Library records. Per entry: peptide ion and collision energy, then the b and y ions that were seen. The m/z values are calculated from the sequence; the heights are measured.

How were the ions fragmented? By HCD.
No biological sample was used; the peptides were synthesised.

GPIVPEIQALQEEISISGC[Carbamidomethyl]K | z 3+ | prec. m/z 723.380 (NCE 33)
mz=706.413 int=100 <b7>
mz=367.234 int=32 <b4>
mz=593.329 int=25 <b6>
mz=834.472 int=23 <b8>
mz=155.081 int=23 <b2>
mz=905.509 int=15 <b9>
mz=147.113 int=8 <y1>
mz=1018.593 int=5 <b10>
mz=268.166 int=4 <b3>

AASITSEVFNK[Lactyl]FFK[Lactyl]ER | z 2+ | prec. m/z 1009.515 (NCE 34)
mz=1259.642 int=100 <y8>
mz=1358.710 int=54 <y9>
mz=1112.573 int=50 <y7>
mz=1675.833 int=48 <y12>
mz=1574.785 int=47 <y11>
mz=798.414 int=39 <y5>
mz=230.114 int=27 <b3>
mz=175.119 int=26 <y1>
mz=651.346 int=25 <y4>
mz=998.531 int=24 <y6>
mz=1487.753 int=24 <y10>
mz=504.278 int=22 <y3>
mz=304.162 int=16 <y2>
mz=143.081 int=10 <b2>
mz=444.245 int=7 <b5>
mz=343.198 int=4 <b4>
mz=660.320 int=2 <b7>
mz=759.388 int=2 <b8>

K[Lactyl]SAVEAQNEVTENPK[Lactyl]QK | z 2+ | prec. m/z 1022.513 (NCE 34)
mz=572.340 int=100 <y4>
mz=359.193 int=92 <b3>
mz=916.473 int=46 <y7>
mz=686.383 int=42 <y5>
mz=1258.627 int=31 <y10>
mz=1586.766 int=28 <y13>
mz=288.155 int=28 <b2>
mz=1015.542 int=27 <y8>
mz=1457.723 int=26 <y12>
mz=458.261 int=20 <b4>
mz=1386.686 int=17 <y11>
mz=815.426 int=16 <y6>
mz=1144.584 int=16 <y9>
mz=587.304 int=10 <b5>
mz=275.171 int=10 <y2>
mz=475.287 int=9 <y3>
mz=658.341 int=7 <b6>
mz=1569.739 int=6 <b14>
mz=1685.834 int=6 <y14>
mz=1029.485 int=6 <b9>
mz=147.113 int=5 <y1>
mz=786.399 int=4 <b7>
mz=1128.553 int=3 <b10>
mz=900.442 int=3 <b8>

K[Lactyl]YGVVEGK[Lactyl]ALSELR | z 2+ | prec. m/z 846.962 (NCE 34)
mz=1173.647 int=100 <y10>
mz=1329.737 int=92 <y12>
mz=1074.579 int=72 <y9>
mz=421.208 int=64 <b3>
mz=945.536 int=58 <y8>
mz=364.187 int=32 <b2>
mz=175.119 int=22 <y1>
mz=520.277 int=19 <b4>
mz=688.399 int=19 <y6>
mz=288.203 int=16 <y2>
mz=1272.716 int=16 <y11>
mz=1492.801 int=15 <y13>
mz=504.278 int=13 <y4>
mz=617.362 int=9 <y5>
mz=888.515 int=7 <y7>
mz=619.345 int=4 <b5>
mz=417.246 int=2 <y3>

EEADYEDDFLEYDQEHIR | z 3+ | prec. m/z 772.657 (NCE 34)
mz=1089.496 int=100 <y8>
mz=960.453 int=88 <y7>
mz=1202.580 int=62 <y9>
mz=175.119 int=60 <y1>
mz=797.390 int=55 <y6>
mz=682.363 int=46 <y5>
mz=425.262 int=29 <y3>
mz=259.092 int=24 <b2>
mz=288.203 int=18 <y2>
mz=1349.648 int=18 <y10>
mz=601.794 int=10 <y9^2>
mz=545.252 int=9 <y8^2>
mz=554.305 int=9 <y4>

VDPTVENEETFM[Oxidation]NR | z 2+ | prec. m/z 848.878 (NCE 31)
mz=175.119 int=100 <y1>
mz=1056.442 int=98 <y8>
mz=1185.484 int=95 <y9>
mz=684.313 int=78 <y5>
mz=741.830 int=72 <y12^2>
mz=813.356 int=60 <y6>
mz=413.203 int=52 <b4>
mz=583.266 int=51 <y4>
mz=1284.552 int=47 <y10>
mz=436.197 int=42 <y3>
mz=512.271 int=41 <b5>
mz=215.103 int=33 <b2>
mz=942.399 int=21 <y7>
mz=693.304 int=20 <y11^2>
mz=289.162 int=17 <y2>
mz=312.155 int=17 <b3>
mz=755.357 int=13 <b7>
mz=641.314 int=12 <b6>
mz=1013.442 int=7 <b9>
mz=1482.653 int=2 <y12>
mz=884.400 int=2 <b8>

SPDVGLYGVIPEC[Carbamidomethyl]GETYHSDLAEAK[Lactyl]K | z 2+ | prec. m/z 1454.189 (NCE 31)
mz=888.446 int=100 <b9>
mz=569.293 int=67 <b6>
mz=1001.530 int=55 <b10>
mz=456.209 int=47 <b5>
mz=732.356 int=47 <b7>
mz=789.378 int=41 <b8>
mz=399.187 int=39 <b4>
mz=618.346 int=31 <y5>
mz=933.489 int=27 <y8>
mz=731.430 int=24 <y6>
mz=418.266 int=23 <y3>
mz=300.119 int=22 <b3>
mz=547.309 int=21 <y4>
mz=1070.548 int=15 <y9>
mz=185.092 int=13 <b2>
mz=347.229 int=11 <y2>
mz=1334.659 int=8 <y11>
mz=1410.673 int=6 <y25^2>
mz=1520.723 int=4 <y13>
mz=953.928 int=4 <y16^2>
mz=147.113 int=4 <y1>
mz=1444.678 int=3 <b14>
mz=1255.099 int=3 <y22^2>
mz=1463.701 int=3 <y12>
mz=1906.849 int=2 <y16>